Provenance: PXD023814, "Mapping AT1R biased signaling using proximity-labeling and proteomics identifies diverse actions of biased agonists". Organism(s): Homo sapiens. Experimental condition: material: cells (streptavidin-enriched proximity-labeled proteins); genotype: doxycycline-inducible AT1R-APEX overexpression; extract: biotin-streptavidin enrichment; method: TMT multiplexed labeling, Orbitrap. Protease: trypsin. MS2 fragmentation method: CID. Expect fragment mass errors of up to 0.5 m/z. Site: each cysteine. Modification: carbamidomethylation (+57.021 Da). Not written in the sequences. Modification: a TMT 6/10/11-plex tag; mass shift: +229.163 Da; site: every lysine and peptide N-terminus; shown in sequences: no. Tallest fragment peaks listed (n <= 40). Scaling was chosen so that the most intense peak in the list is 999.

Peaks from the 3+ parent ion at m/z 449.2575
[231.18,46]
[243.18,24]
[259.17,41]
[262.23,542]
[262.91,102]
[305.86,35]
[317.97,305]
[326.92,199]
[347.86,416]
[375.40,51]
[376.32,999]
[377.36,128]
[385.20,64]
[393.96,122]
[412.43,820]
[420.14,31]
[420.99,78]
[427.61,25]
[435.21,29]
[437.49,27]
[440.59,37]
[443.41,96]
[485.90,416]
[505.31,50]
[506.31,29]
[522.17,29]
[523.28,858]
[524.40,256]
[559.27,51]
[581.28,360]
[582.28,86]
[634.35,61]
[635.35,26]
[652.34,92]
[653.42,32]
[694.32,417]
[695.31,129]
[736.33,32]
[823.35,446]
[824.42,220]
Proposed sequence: YMGLEFK, probability 99%
Modified residues: only the fixed ones
Molecular formula: C58[13C]8H102N10[15N]2O15S
Calculated mass: 1344.7517 Da
Precursor mass error: -0.8 ppm
Intensity explained: 85%
Bond coverage: 4 of 6
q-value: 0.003
Observed mass: 1344.751 Da
Residues whose order the peaks leave open: Y1-G3
Peak identities:
[231.18,46] [unknown]
[243.18,24] [unknown]
[259.17,41] [unknown]
[262.23,542] [y2++]
[262.91,102] [unknown]
[305.86,35] [unknown]
[317.97,305] [unknown]
[326.92,199] [y3++]
[347.86,416] [b4++]
[375.40,51] [unknown]
[376.32,999] [y1]
[377.36,128] [y1 M+1]
[385.20,64] [unknown]
[393.96,122] [unknown]
[412.43,820] [b5++]
[420.14,31] [unknown]
[420.99,78] [unknown]
[427.61,25] [unknown]
[435.21,29] [unknown]
[437.49,27] [unknown]
[440.59,37] [unknown]
[443.41,96] [precursor-H2O+++]
[485.90,416] [b6++]
[505.31,50] [y2-H2O]
[506.31,29] [unknown]
[522.17,29] [unknown]
[523.28,858] [y2]
[524.40,256] [y2 M+1]
[559.27,51] [unknown]
[581.28,360] [b3]
[582.28,86] [b3 M+1]
[634.35,61] [y3-H2O]
[635.35,26] [unknown]
[652.34,92] [y3]
[653.42,32] [y3 M+1]
[694.32,417] [b4]
[695.31,129] [b4 M+1]
[736.33,32] [unknown]
[823.35,446] [b5]
[824.42,220] [b5 M+1]